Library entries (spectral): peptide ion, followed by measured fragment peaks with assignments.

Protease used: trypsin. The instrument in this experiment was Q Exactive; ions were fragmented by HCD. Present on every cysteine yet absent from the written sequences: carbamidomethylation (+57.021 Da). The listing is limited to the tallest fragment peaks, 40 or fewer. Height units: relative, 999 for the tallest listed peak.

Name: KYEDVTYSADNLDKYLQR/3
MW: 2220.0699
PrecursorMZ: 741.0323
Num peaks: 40
175.119 999 y1
183.112 190 internal-VT-H2O
183.149 171
200.139 590 internal-NL-CO
201.123 249 internal-VT
228.134 233 internal-NL
237.123 273 internal-TY-CO
245.076 218 internal-ED
247.144 282
265.118 292 internal-TY
288.203 889
292.165 195 b2
293.113 213 internal-YE
298.139 187
301.129 265
303.177 282 y2
403.229 191
408.140 330 internal-YED
416.261 370 y3
427.182 209
514.241 237
536.235 170 b4
579.324 731 y4
635.303 210 b5
643.285 332
707.419 536 y5
712.304 208
728.393 918
743.372 194 y12(2+)
793.893 199 y13(2+)
794.394 231 y13(2+) iso1
803.314 347
822.446 586 y6
843.422 304 y14(2+)
858.444 182
902.376 238
958.447 201
965.464 203 y16(2+)
1049.572 195 y8
1322.672 270 y11
Certainty: 0.99

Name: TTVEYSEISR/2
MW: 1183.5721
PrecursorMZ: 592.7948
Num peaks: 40
84.045 186 Imm-E-H2O
84.081 427
86.097 552 Imm-L/I
102.055 204 Imm-E
110.072 332
112.076 166
120.081 379
129.102 480
130.086 883
136.076 558 Imm-Y
141.066 100
147.113 293
157.097 336
159.077 105
171.113 217
173.092 99
173.128 364 internal-TV-CO
175.108 879 a2
175.119 287 y1
185.092 999 b2-H2O
197.128 93
201.123 453 internal-TV
203.103 673 b2
212.139 175
215.139 220
217.082 85 internal-SE
229.118 360 internal-VE
233.128 103
247.108 86
262.151 183 y2
284.160 464 b3-H2O
285.009 113
334.176 85
355.070 154
375.235 192 y3
504.278 114 y4
754.372 921 y6
865.405 144 y7-H2O
883.415 919 y7
982.483 510 y8
Certainty: 0.99

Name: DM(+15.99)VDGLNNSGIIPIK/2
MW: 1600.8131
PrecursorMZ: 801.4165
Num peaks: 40
120.081 156
129.102 168 y1-H2O
130.086 111 y1-NH3
136.076 306
143.118 80 internal-GL-CO
147.113 298 y1
159.091 70
171.076 152
171.113 45 internal-GL
175.119 93
182.045 650
183.149 241 internal-IP-CO
199.071 98 b2-CH4SO
211.144 178 internal-IP
229.093 120 internal-NN
235.144 57
246.043 244
260.197 100 y2
263.069 797 b2
298.140 54 b3-CH4SO
304.161 60
331.131 46
357.249 999 y3
358.135 120
362.137 105 b3
470.333 214 y4
486.231 57
583.272 45 b6-CH4SO
727.469 57 y7
785.451 145
841.515 45 y8
910.356 117
955.557 136 y9
1023.436 46
1047.583 132
1125.663 123 y11
1146.652 137
1240.691 138 y12
1339.761 64 y13
1340.758 66 y13 iso1
Certainty: 0.99